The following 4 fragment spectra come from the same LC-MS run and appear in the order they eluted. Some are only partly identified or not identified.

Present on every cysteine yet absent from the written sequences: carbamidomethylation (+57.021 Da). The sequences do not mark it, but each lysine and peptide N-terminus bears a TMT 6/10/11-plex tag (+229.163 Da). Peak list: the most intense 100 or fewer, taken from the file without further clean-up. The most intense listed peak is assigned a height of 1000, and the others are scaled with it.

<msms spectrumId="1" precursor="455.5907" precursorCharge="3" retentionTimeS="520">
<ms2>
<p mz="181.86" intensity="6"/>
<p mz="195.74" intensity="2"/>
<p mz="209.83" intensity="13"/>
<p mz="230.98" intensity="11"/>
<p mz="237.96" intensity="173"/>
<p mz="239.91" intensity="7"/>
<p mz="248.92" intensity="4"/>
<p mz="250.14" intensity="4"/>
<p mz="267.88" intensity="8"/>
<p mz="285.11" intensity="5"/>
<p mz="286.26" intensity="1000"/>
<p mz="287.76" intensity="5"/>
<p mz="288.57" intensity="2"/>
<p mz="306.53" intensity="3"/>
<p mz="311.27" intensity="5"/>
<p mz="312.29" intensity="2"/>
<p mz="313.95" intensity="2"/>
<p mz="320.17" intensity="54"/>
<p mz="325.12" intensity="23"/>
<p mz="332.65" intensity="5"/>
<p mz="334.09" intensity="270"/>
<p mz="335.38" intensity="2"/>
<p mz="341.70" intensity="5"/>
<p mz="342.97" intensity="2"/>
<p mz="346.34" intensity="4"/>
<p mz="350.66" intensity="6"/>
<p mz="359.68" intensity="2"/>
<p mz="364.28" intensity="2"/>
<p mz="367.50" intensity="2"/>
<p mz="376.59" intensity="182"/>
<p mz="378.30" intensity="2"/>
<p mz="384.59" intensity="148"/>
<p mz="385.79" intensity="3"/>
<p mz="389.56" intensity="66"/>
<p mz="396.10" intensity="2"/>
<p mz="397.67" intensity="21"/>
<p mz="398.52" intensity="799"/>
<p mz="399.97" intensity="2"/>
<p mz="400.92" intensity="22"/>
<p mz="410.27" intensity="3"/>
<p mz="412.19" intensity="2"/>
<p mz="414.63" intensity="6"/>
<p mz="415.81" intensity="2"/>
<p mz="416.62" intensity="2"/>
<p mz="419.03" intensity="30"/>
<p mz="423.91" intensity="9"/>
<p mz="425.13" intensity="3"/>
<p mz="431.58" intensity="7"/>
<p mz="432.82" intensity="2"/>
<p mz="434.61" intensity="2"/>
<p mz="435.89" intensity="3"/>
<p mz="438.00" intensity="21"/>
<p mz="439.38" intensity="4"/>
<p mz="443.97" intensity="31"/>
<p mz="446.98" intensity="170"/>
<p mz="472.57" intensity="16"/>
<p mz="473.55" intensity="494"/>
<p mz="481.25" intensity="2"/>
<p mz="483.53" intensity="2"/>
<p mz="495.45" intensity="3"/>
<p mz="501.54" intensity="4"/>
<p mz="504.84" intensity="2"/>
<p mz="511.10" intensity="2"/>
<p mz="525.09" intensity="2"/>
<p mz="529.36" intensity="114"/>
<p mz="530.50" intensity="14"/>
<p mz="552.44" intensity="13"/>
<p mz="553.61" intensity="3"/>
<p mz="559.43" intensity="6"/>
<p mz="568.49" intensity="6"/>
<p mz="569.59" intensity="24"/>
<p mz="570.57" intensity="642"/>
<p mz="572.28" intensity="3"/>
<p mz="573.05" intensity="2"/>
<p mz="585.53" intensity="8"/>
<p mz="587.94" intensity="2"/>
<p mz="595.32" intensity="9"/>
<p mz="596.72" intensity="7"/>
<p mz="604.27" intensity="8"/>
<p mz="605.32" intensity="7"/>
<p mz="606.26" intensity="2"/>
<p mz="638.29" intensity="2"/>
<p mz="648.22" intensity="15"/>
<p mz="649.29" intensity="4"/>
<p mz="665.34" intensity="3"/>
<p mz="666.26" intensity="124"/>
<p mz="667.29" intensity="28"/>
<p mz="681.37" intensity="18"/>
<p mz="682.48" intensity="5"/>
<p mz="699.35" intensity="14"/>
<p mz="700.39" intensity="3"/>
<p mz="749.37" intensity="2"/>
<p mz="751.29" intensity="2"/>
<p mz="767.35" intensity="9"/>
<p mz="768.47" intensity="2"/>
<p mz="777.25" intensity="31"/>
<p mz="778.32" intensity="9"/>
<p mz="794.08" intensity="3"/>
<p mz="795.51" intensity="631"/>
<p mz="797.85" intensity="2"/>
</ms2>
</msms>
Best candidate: PSDHEPPK
Confidence: high, 99%
Matched peaks: 398.52 is b5^2; 570.57 is y3; 795.51 is b5; 473.55 is y2; 334.09 is b4^2; 376.59 is y1; 446.98 is b6^2; 666.26 is b4; 529.36 is b3; 389.56 is b5-H2O^2; 419.03 is y5^2; 667.29 is b4 M+1; 438.00 is b6-H2O^2; 530.50 is b3 M+1

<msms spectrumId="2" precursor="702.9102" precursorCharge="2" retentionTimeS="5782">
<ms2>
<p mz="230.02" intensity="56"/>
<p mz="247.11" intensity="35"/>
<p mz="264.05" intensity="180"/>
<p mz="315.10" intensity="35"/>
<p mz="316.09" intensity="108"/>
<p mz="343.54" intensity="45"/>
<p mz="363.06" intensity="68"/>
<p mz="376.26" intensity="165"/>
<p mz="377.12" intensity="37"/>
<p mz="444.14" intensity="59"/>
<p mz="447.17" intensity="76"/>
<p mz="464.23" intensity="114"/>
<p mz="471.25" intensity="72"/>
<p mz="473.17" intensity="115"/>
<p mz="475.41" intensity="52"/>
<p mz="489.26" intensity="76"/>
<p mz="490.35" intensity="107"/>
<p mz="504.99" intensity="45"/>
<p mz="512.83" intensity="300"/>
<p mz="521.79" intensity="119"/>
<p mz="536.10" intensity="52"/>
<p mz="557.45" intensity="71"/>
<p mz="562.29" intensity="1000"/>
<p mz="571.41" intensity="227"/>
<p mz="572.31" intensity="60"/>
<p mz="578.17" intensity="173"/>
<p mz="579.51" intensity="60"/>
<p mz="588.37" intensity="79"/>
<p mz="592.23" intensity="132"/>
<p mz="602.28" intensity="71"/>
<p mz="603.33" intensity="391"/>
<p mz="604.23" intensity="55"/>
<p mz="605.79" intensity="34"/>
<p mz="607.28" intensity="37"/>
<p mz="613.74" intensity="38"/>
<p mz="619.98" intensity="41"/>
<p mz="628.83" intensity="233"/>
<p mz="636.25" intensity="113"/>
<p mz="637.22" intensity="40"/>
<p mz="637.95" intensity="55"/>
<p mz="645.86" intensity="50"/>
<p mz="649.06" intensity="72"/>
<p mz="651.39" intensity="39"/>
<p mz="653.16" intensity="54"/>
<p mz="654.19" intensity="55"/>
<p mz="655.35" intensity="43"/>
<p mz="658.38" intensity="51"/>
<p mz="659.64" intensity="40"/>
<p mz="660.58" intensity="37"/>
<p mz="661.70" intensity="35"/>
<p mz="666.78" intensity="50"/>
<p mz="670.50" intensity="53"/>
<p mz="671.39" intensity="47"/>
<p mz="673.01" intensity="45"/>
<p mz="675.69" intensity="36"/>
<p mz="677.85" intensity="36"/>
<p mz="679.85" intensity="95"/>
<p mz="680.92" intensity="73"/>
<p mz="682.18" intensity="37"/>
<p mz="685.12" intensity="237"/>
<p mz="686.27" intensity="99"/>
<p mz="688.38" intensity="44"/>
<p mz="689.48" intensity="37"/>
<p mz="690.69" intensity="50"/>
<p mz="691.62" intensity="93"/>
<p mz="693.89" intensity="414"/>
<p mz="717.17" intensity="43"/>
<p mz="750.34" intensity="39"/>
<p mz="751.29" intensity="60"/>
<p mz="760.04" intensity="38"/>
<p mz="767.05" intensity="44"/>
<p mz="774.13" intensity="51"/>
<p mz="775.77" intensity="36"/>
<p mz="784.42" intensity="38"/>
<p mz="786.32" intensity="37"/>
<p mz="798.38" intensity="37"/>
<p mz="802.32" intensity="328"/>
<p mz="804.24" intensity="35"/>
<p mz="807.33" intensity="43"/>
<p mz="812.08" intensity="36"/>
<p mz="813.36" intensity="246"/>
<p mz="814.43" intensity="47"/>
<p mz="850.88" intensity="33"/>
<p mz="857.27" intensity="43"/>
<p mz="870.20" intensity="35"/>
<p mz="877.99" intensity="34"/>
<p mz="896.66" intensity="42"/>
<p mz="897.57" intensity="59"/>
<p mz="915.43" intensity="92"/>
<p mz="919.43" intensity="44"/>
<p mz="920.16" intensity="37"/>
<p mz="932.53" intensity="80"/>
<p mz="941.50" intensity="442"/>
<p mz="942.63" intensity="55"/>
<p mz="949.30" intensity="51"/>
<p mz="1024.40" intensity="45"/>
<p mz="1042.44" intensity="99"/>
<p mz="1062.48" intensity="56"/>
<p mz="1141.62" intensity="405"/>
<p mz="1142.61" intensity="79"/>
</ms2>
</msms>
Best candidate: FILPIGATVNM
Confidence: high, 99%
Matched peaks: 941.50 is b7; 693.89 is precursor-H2O^2; 1141.62 is b9; 603.33 is b3; 802.32 is y8; 813.36 is b5; 264.05 is y2; 592.23 is y6; 473.17 is b2-NH3; 464.23 is y4; 490.35 is b2; 1042.44 is b8; 915.43 is y9; 1142.61 is b9 M+1; 363.06 is y3; 942.63 is b7 M+1; 604.23 is b3 M+1; 814.43 is b5 M+1; 784.42 is y8-H2O

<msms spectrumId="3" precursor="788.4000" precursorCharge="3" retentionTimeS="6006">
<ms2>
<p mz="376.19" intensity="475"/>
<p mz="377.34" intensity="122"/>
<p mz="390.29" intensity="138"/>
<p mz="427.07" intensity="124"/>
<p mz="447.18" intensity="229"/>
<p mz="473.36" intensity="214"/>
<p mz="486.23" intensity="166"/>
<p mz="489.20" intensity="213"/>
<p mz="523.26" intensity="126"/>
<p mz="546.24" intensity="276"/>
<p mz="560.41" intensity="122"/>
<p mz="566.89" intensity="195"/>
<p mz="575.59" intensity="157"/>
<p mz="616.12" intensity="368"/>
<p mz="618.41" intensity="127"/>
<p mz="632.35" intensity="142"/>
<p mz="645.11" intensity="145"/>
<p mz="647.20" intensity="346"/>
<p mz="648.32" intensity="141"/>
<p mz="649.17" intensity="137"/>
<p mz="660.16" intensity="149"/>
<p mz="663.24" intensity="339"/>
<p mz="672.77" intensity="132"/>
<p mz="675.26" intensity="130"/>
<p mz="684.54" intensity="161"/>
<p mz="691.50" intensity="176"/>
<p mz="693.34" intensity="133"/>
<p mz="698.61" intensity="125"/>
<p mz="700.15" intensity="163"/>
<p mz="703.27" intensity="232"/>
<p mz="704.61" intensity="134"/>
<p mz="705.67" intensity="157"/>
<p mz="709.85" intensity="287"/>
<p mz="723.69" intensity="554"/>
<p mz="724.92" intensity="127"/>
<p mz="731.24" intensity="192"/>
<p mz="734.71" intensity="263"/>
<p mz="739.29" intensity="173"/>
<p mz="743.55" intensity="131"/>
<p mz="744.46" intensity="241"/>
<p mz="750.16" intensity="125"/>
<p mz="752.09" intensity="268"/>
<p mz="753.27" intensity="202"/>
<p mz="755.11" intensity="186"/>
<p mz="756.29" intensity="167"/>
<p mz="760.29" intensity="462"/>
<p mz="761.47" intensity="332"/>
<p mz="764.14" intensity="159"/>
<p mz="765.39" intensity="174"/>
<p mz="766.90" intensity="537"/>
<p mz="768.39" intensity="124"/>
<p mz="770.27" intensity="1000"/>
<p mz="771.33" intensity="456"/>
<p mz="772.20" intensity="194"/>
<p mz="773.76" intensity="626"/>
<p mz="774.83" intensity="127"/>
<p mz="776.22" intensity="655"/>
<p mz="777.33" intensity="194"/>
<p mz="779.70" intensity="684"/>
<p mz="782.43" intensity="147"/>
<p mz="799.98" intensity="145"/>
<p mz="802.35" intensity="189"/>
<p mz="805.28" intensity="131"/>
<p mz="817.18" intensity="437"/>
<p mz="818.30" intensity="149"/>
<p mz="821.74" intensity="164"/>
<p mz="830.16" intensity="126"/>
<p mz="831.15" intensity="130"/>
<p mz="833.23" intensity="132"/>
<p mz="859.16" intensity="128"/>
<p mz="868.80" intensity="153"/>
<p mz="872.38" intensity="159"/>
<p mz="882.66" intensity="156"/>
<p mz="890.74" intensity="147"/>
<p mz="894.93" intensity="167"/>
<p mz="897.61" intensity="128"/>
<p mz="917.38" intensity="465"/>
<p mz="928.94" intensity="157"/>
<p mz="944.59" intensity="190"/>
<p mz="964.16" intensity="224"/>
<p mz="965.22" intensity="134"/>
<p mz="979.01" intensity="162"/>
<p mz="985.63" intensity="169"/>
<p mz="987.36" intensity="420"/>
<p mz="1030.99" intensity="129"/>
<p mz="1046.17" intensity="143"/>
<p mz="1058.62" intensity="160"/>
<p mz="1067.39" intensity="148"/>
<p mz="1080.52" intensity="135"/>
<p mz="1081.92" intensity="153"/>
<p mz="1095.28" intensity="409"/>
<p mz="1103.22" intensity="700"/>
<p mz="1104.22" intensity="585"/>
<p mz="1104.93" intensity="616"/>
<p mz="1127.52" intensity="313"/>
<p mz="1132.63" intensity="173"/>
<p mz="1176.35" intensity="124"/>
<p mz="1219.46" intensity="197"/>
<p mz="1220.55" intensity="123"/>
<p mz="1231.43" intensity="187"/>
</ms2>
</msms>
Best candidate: CWALGFYPAEITLTWQR, carrying a sodium ion in place of a proton (+21.982 Da) at an undetermined site
Confidence: fairly high, 90%
Matched peaks: 773.76 is y12^2; 723.69 is b10^2; 917.38 is y7; 760.29 is b4; 817.18 is b5; 987.36 is y16^2; 1095.28 is b16^2; 647.20 is b3; 1127.52 is b7; 703.27 is y5; 489.20 is y3; 802.35 is y13^2; 818.30 is b5 M+1; 1030.99 is b15^2

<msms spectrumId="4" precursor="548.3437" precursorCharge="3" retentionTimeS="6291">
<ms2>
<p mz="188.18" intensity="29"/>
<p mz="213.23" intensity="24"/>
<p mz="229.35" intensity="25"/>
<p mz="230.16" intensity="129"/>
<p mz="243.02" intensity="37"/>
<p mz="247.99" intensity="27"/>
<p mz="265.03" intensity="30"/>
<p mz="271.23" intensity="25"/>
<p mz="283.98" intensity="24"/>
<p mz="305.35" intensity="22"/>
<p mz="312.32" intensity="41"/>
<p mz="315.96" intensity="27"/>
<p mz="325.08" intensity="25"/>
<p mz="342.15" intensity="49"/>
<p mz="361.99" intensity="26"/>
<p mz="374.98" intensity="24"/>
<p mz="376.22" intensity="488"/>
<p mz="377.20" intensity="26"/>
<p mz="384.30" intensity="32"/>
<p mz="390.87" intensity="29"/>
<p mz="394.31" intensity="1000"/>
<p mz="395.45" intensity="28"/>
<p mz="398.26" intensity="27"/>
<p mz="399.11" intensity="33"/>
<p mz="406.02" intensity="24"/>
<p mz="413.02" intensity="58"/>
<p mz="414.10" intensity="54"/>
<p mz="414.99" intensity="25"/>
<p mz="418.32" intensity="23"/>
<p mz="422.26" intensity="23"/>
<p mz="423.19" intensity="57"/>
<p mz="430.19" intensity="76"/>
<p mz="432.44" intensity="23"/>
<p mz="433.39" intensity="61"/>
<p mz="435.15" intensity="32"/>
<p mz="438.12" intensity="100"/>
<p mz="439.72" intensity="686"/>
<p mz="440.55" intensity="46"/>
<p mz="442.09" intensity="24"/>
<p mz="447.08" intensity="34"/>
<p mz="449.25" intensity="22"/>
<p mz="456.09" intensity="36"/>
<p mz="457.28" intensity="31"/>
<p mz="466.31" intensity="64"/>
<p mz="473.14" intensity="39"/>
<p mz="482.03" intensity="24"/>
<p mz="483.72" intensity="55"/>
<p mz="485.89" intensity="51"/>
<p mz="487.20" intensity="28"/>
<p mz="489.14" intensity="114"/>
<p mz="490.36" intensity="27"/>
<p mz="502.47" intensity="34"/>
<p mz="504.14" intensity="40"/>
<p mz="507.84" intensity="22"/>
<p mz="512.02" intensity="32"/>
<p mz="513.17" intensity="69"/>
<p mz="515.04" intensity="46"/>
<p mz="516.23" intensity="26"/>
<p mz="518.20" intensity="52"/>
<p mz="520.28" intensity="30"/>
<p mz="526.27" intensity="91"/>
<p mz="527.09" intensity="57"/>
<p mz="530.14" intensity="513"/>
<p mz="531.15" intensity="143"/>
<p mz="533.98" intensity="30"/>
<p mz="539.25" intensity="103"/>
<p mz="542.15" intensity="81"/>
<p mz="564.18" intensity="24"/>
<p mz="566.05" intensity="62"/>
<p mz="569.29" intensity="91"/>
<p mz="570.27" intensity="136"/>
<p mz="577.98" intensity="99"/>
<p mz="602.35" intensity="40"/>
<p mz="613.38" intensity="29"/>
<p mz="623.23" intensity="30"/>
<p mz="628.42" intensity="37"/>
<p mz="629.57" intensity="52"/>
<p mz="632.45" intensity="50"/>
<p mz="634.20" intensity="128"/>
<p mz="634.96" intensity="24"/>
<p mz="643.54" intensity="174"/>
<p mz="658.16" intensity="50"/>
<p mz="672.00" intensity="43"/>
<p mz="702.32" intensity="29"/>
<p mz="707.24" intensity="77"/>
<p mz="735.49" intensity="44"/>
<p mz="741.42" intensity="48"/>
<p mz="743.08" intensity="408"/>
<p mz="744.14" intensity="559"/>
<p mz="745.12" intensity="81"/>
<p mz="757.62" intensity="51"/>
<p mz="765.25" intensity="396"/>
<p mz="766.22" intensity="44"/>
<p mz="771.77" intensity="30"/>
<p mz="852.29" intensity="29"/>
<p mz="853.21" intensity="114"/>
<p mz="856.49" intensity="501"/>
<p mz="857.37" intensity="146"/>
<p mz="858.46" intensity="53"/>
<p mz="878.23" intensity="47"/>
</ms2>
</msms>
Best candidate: ALTLLDYLIK, carrying a sodium ion in place of a proton (+21.982 Da) at an undetermined site
Confidence: very low, 35%
Matched peaks: 439.72 is b6^2; 376.22 is y1; 765.25 is y4; 634.20 is b9^2; 489.14 is y2; 577.98 is b8^2; 542.15 is precursor-H2O^3; 741.42 is b5; 766.22 is y4 M+1; 602.35 is y3; 377.20 is y1 M+1

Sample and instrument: Organism: Homo sapiens. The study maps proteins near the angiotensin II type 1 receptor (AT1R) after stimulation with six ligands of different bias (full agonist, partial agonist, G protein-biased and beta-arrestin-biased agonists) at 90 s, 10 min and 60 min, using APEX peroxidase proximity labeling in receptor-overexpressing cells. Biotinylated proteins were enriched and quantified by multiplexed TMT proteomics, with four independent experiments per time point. Sample details: material: cells (streptavidin-enriched proximity-labeled proteins); genotype: doxycycline-inducible AT1R-APEX overexpression; extract: biotin-streptavidin enrichment; method: TMT multiplexed labeling, Orbitrap. The enzyme used for digestion was trypsin. Fragmented by CID. MS2 resolution: low (0.5 m/z tolerance).